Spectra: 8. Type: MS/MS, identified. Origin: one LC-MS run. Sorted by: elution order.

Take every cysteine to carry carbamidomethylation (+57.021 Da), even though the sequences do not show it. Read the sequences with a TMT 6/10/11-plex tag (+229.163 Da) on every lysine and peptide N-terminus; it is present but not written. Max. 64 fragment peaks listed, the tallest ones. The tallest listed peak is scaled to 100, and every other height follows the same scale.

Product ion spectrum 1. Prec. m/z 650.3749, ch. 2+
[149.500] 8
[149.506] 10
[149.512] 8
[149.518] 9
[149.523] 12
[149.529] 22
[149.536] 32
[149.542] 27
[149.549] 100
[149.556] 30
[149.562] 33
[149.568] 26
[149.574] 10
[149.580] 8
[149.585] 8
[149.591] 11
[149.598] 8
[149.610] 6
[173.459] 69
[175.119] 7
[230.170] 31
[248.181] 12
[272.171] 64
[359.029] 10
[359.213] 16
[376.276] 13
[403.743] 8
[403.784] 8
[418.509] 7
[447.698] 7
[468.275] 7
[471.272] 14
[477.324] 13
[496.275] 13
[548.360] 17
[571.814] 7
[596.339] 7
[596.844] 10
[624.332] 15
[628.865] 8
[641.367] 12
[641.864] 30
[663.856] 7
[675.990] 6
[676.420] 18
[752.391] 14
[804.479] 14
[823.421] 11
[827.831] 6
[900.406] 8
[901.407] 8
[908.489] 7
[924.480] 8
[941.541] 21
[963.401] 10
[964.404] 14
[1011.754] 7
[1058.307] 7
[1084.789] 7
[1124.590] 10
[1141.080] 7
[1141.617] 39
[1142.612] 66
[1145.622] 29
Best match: EHQQATK
Est. probability: 0.99
Alternatives: -
Mass error: +0.3 ppm | Explained intensity: 25%
Fragment matches: 230.17 cleaved tag, 359.21 b1, 376.28 y1, 468.28 a2, 471.27 y6(2+), 477.32 y2, 496.28 b2, 548.36 y3, 596.34 a3, 624.33 b3, 641.37 precursor-H2O(2+), 641.86 precursor-NH3(2+), 676.42 y4, 752.39 b4, 804.48 y5, 823.42 b5, 924.48 b6, 941.54 y6

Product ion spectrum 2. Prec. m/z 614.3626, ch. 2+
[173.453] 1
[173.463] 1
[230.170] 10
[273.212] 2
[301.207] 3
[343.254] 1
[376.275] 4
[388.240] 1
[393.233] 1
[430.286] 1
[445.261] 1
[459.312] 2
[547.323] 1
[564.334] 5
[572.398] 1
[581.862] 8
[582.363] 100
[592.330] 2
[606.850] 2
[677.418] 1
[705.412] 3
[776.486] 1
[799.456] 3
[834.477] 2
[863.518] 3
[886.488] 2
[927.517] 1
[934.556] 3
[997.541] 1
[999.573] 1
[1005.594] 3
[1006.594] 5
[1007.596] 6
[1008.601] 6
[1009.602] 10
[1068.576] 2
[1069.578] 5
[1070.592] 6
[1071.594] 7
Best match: ASGFLM[Oxidation]K
Est. probability: 0.90
Alternatives: -
Mass error: +0.6 ppm | Explained intensity: 64%
Fragment matches: 230.17 cleaved tag, 273.21 a1, 301.21 b1, 376.28 y1, 388.24 b2, 445.26 b3, 459.31 y2-CH4SO, 564.33 a4, 572.40 y3-CH4SO, 582.36 precursor-CH4SO(2+), 592.33 b4, 677.42 a5, 705.41 b5, 776.49 y5-CH4SO, 863.52 y6-CH4SO, 927.52 y6

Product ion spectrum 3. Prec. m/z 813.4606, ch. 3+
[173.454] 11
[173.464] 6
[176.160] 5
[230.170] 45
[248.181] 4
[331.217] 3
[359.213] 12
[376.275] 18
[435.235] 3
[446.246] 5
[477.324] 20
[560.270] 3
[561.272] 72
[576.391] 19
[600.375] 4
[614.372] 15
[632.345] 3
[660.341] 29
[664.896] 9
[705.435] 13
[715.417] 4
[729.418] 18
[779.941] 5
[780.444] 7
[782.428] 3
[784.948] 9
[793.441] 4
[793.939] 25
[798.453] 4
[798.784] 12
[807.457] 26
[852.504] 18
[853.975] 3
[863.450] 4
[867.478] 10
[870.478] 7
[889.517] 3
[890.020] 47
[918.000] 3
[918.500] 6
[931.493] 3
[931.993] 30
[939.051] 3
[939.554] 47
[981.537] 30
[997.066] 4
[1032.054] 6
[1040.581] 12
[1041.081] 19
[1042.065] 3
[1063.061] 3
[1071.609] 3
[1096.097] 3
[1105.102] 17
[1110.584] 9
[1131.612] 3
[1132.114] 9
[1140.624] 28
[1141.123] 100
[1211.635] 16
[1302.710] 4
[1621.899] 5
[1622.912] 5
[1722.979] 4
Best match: ESDVPLKTEEFEVTK
Est. probability: 0.99
Alternatives: -
Mass error: +1.6 ppm | Explained intensity: 68%
Fragment matches: 230.17 cleaved tag, 331.22 a1, 359.21 b1, 376.28 y1, 446.25 b2, 477.32 y2, 561.27 b3, 576.39 y3, 614.37 b7(2+), 632.35 a4, 660.34 b4, 664.90 b8(2+), 705.44 y4, 729.42 b9(2+), 784.95 y9(2+), 793.94 b10(2+), 807.46 precursor-H2O(3+), 852.50 y5, 867.48 b11(2+), 870.48 b6, 890.02 y11(2+), 931.99 b12(2+), 939.55 y12(2+), 981.54 y6, 997.07 y13(2+), 1032.05 b14(2+), 1040.58 y14(2+), 1041.08 y14(2+) isotope, 1110.58 y7, 1211.64 y8

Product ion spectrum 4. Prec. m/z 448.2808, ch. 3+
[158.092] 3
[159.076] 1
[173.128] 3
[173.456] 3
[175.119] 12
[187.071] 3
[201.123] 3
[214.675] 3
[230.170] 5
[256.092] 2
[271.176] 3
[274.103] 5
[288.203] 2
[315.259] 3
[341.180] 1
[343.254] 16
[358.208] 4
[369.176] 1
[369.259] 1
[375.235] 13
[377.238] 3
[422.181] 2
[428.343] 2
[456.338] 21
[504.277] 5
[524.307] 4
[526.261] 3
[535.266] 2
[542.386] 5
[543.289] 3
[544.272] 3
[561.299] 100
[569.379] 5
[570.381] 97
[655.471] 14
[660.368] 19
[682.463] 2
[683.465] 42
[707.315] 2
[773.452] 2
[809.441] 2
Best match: LINLVGESLR
Est. probability: 0.99
Alternatives: -
Mass error: +1.7 ppm | Explained intensity: 92%
Fragment matches: 158.09 y1-NH3, 159.08 GE-CO internal, 173.13 SL-CO internal, 175.12 y1, 187.07 GE internal, 201.12 SL internal, 230.17 cleaved tag, 256.09 GES-H2O internal, 271.18 y2-NH3, 274.10 GES internal, 288.20 y2, 315.26 a1, 343.25 b1, 358.21 y3-NH3, 375.24 y3, 428.34 a2, 456.34 b2, 504.28 y4, 542.39 a3, 543.29 y5-H2O, 544.27 y5-NH3, 561.30 y5, 570.38 b3, 655.47 a4, 660.37 y6, 683.47 b4, 773.45 y7

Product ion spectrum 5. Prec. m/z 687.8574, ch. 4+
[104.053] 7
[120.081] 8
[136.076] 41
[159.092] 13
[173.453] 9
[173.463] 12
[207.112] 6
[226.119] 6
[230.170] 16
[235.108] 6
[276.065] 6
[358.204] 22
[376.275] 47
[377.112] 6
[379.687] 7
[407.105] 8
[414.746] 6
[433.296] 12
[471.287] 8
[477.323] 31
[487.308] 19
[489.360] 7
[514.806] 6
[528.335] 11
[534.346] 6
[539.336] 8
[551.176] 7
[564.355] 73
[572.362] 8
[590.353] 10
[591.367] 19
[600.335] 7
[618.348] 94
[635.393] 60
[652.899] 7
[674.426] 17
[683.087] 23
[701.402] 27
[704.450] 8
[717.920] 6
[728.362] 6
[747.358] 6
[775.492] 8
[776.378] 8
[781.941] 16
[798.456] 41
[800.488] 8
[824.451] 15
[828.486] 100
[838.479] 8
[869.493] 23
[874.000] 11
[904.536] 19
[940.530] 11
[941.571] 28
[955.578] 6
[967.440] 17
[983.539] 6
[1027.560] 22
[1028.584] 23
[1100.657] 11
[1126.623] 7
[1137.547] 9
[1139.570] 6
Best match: VASMPLISSTCDMVSAAYASTK
Est. probability: 0.99
Alternatives: -
Mass error: +2.0 ppm | Explained intensity: 61%
Fragment matches: 104.05 M immonium, 136.08 Y immonium, 207.11 AY-CO internal, 230.17 cleaved tag, 235.11 AY internal, 276.07 CD internal, 376.28 y1, 377.11 TCD internal, 407.11 CDM internal, 477.32 y2, 487.31 b3, 564.36 y3, 590.35 a4, 600.34 b4-H2O, 618.35 b4, 635.39 y4, 798.46 y5, 800.49 a6, 828.49 b6, 869.49 y6, 940.53 y7, 941.57 b7, 1027.56 y8, 1126.62 y9

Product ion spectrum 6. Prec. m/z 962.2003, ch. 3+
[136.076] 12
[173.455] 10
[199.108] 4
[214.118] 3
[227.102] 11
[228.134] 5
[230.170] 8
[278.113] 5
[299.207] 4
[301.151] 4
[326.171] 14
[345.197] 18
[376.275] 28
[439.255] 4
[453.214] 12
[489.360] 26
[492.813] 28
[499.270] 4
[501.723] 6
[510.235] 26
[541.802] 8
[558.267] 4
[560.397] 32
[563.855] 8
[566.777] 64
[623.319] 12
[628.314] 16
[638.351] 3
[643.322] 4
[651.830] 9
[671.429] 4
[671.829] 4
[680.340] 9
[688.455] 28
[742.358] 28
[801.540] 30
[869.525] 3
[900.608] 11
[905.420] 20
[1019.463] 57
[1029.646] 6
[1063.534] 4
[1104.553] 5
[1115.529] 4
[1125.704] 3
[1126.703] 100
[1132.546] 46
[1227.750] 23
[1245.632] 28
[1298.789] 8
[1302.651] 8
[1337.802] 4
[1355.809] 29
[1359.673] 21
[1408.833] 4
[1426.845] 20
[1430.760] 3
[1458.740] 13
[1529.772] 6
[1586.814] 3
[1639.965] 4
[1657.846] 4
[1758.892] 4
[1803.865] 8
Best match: DPGENYNLLGGVAGATPEVLQALK
Est. probability: 0.99
Alternatives: -
Mass error: +1.5 ppm | Explained intensity: 77%
Fragment matches: 136.08 Y immonium, 199.11 TP internal, 214.12 GGV internal, 227.10 PE internal, 228.13 NL internal, 230.17 cleaved tag, 278.11 NY internal, 301.15 AGAT internal, 326.17 PEV internal, 345.20 b1, 376.28 y1, 439.26 PEVL internal, 489.36 y2, 499.27 b3, 560.40 y3, 563.86 y8(2+), 628.31 b4, 638.35 PEVLQA internal, 671.43 y4-NH3, 688.46 y4, 742.36 b5, 801.54 y5, 900.61 y6, 905.42 b6, 1019.46 b7, 1029.65 y7, 1104.55 a8, 1115.53 b8-NH3, 1126.70 y8, 1132.55 b8, 1227.75 y9, 1245.63 b9, 1298.79 y10, 1302.65 b10, 1337.80 y11-H2O, 1355.81 y11, 1359.67 b11, 1408.83 y12-H2O, 1426.85 y12, 1458.74 b12, 1529.77 b13, 1586.81 b14, 1639.97 y15, 1657.85 b15, 1758.89 b16

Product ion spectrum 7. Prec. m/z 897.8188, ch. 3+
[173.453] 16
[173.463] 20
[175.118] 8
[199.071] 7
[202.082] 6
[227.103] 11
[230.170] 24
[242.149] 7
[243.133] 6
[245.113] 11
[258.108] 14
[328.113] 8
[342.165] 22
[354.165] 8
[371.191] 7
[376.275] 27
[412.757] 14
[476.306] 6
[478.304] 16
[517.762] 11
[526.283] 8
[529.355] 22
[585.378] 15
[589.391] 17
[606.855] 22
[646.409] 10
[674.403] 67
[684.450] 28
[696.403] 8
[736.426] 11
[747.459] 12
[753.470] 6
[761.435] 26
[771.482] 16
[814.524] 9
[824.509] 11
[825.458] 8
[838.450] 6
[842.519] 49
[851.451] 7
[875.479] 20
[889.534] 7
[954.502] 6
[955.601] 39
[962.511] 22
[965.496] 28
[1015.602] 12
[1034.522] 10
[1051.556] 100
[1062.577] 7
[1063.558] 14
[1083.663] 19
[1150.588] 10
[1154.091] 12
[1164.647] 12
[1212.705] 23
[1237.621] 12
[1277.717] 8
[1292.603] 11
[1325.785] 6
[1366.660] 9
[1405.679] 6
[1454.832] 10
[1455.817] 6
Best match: ELLVSALQELESSTSNSPSNK
Est. probability: 0.99
Alternatives: -
Mass error: -1.3 ppm | Explained intensity: 49%
Fragment matches: 202.08 SN internal, 230.17 cleaved tag, 242.15 LQ internal, 243.13 EL internal, 258.11 QE internal, 371.19 LQE internal, 376.28 y1, 585.38 b3, 674.40 y4, 684.45 b4, 753.47 b5-H2O, 761.44 y5, 771.48 b5, 814.52 a6, 824.51 b6-H2O, 842.52 b6, 875.48 y6, 955.60 b7, 962.51 y7, 1063.56 y8, 1083.66 b8, 1150.59 y9, 1212.71 b9, 1237.62 y10, 1325.79 b10, 1366.66 y11, 1454.83 b11

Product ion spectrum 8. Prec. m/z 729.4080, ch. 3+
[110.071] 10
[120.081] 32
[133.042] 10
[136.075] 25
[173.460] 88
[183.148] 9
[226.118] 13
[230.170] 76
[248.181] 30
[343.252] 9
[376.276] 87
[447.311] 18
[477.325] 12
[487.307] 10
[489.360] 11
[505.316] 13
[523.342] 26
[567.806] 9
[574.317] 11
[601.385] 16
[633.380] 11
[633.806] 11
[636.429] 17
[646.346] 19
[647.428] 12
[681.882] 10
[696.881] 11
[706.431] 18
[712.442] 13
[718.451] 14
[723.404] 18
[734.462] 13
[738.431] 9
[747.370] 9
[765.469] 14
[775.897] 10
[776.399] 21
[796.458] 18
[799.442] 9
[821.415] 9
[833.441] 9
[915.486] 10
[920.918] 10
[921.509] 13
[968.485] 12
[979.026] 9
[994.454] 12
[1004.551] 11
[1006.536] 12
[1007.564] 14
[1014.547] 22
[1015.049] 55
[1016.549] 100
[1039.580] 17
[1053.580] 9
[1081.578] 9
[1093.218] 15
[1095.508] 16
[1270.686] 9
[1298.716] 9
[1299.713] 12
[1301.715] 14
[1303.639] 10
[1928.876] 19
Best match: DQSKTEGSVCLFK
Est. probability: 0.99
Alternatives: -
Mass error: +0.0 ppm | Explained intensity: 29%
Fragment matches: 120.08 F immonium, 133.04 C(cam) immonium, 230.17 cleaved tag, 376.28 y1, 523.34 y2, 574.32 b6(2+), 636.43 y3, 646.35 b8(2+), 723.40 precursor-H2O(3+), 775.90 b10(2+), 796.46 y4, 921.51 y12(2+), 1039.58 y7

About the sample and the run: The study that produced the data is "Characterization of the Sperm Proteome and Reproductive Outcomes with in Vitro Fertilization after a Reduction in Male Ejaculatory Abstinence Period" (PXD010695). Taxonomy: Homo sapiens. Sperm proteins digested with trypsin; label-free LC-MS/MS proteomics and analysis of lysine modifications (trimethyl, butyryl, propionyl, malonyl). Conditions of this sample: material: sperm from semen; clinical group: normal. Enzymatic digestion was performed using trypsin. MS/MS on Orbitrap Fusion, fragmentation by HCD.